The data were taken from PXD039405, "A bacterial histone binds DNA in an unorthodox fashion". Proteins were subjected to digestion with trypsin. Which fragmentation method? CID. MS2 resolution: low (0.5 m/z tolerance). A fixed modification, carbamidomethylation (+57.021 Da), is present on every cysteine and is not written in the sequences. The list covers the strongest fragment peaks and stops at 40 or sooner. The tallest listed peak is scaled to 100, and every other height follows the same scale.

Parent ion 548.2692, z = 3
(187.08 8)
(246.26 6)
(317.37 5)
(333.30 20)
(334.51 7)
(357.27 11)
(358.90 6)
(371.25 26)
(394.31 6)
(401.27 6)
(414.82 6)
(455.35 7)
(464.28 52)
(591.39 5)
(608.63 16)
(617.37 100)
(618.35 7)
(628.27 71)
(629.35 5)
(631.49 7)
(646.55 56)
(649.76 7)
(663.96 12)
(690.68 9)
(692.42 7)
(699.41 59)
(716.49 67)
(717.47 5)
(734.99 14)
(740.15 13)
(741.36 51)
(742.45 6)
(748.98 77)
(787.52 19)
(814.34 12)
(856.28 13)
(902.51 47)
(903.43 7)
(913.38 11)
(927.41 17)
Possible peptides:
- M[Oxidation]HDDLIDAVNWAVK (confidence 0.99)
Modified residues: oxidation on M1; Monoisotopic mass: 1641.7821 Da; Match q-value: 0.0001; Source protein: Dipeptidyl anminopeptidase (B9G79_06675, A0A1Z3N727); Organism: Bdellovibrio bacteriovorus; Order not shown by the fragments: M1-L5, N10-W11, V13-K14
Fragment assignments: 246.26 = y2, 317.37 = y3, 358.90 = y6++, 371.25 = b6++, 394.31 = y7++, 455.35 = b8-H2O++, 464.28 = b8++, 617.37 = y5, 618.35 = y5 13C, 628.27 = b5, 629.35 = b5 13C, 663.96 = b11++, 690.68 = b12-H2O++ or b12-NH3++, 699.41 = b12++, 716.49 = y6, 717.47 = y6 13C, 740.15 = b13-H2O++ or y13-NH3++, 741.36 = b6, 742.45 = b6 13C, 787.52 = y7, 856.28 = b7, 902.51 = y8, 903.43 = y8 13C, 927.41 = b8